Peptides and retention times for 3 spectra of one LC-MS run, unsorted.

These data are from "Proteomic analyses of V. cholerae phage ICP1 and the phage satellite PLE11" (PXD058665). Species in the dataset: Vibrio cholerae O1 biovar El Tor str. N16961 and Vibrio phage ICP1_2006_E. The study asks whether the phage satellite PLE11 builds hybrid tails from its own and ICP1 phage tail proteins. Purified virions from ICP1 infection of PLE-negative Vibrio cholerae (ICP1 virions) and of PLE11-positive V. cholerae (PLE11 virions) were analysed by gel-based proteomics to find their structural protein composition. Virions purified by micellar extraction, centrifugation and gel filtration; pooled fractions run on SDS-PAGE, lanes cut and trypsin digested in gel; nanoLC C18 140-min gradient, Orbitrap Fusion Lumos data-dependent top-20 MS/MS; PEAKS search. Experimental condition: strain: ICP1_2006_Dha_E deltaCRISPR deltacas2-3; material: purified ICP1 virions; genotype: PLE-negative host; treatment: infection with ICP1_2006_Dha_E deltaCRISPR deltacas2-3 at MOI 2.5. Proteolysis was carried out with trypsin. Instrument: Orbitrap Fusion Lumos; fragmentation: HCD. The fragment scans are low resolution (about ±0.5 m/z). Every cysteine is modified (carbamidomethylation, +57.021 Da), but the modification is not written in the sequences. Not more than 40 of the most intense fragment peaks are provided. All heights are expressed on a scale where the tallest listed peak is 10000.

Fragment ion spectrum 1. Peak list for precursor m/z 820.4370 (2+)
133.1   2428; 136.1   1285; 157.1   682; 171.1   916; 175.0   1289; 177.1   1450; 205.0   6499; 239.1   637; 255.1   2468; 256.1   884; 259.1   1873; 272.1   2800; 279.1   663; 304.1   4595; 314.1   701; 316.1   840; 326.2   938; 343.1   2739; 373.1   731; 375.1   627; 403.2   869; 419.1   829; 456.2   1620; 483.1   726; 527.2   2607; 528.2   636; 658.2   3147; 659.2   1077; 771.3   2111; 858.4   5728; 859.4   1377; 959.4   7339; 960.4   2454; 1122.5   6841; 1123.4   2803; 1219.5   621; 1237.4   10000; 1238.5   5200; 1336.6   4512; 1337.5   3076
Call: FGVVDYTSLMALAPR 0.99
Identified fragments: 136.1 immonium Y, 157.1 y1-H2O, 175.0 y1, 177.1 a2, 205.0 b2, 272.1 y2, 304.1 b3, 326.2 y3-NH3, 343.1 y3, 375.1 a4, 403.2 b4, 456.2 y4, 527.2 y5, 528.2 y5 M+1, 658.2 y6, 659.2 y6 M+1, 771.3 y7, 858.4 y8, 859.4 y8 M+1, 959.4 y9, 960.4 y9 M+1, 1122.5 y10, 1123.4 y10 M+1, 1219.5 y11-H2O, 1237.4 y11, 1238.5 y11 M+1, 1336.6 y12, 1337.5 y12 M+1
Eluted at 116.7 min

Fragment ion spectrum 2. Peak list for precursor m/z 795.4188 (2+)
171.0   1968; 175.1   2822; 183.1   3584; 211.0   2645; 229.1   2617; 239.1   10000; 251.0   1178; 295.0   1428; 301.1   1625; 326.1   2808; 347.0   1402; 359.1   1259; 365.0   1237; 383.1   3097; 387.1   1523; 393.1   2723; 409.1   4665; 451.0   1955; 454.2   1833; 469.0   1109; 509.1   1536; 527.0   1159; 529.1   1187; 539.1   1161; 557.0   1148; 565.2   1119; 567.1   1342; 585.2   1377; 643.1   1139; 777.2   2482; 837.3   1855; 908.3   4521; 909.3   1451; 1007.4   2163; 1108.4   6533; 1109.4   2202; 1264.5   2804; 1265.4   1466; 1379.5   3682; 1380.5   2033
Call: PLDGVTVASEVEAFR 0.99
Identified fragments: 175.1 y1, 183.1 a2, 211.0 b2, 326.1 b3, 365.0 b4-H2O, 383.1 b4, 393.1 y3, 454.2 a5, 565.2 b6-H2O, 837.3 y7, 908.3 y8, 909.3 y8 M+1, 1007.4 y9, 1108.4 y10, 1109.4 y10 M+1, 1264.5 y12, 1265.4 y12 M+1, 1379.5 y13, 1380.5 y13 M+1
Eluted at 91.8 min

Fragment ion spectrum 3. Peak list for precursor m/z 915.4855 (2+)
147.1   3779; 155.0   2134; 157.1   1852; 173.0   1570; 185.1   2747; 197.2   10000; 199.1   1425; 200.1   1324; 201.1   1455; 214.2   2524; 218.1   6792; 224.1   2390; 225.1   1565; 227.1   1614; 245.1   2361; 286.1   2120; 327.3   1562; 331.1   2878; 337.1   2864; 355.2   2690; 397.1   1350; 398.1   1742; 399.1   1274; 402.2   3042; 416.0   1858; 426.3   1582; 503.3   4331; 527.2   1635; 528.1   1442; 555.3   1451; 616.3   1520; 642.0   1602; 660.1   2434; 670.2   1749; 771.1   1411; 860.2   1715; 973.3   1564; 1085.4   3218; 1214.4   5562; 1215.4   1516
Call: KILAEDEDGNEITALAK 0.99
Identified fragments: 147.1 y1, 201.1 y2-NH3, 214.2 a2, 218.1 y2, 224.1 b2-H2O, 327.3 a3, 331.1 y3, 337.1 b3-H2O, 355.2 b3, 402.2 y4, 426.3 b4, 503.3 y5, 555.3 b5, 616.3 y6, 670.2 b6, 1085.4 b10, 1214.4 b11, 1215.4 b11 M+1
Eluted at 65.0 min